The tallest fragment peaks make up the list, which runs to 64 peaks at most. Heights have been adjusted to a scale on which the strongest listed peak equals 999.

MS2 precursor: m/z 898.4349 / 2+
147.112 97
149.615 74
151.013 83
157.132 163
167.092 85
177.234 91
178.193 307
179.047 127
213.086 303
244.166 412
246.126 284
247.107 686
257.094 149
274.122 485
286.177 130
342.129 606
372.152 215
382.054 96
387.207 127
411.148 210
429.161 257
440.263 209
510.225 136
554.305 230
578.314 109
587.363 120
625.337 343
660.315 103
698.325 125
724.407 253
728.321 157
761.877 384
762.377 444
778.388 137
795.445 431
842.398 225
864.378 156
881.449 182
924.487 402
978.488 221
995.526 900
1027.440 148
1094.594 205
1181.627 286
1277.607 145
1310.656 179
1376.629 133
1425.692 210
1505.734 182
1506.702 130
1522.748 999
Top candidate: IC(+57.02)PDESVAEAVANH(+57.02)VK - moderate
Annotation:
147.112 → y1
213.086 → internal-PD
246.126 → a2
274.122 → b2
342.129 → internal-PDE
429.161 → internal-PDES
440.263 → y3
554.305 → y4
625.337 → y5
724.407 → y6
761.877 → y14(2+)
762.377 → y14(2+) isotope
795.445 → y7
924.487 → y8
995.526 → y9
1094.594 → y10
1181.627 → y11
1310.656 → y12
1425.692 → y13
1505.734 → y14-NH3
1522.748 → y14

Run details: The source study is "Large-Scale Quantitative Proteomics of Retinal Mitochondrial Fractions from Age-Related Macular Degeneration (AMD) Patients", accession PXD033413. Sample source (organism): Homo sapiens. Conditions of this sample: material: retinal pigment epithelium, organelle-enriched fraction; clinical group: early AMD (Minnesota Grading System stage 2). Digestion: trypsin. Instrument | Orbitrap Fusion Lumos.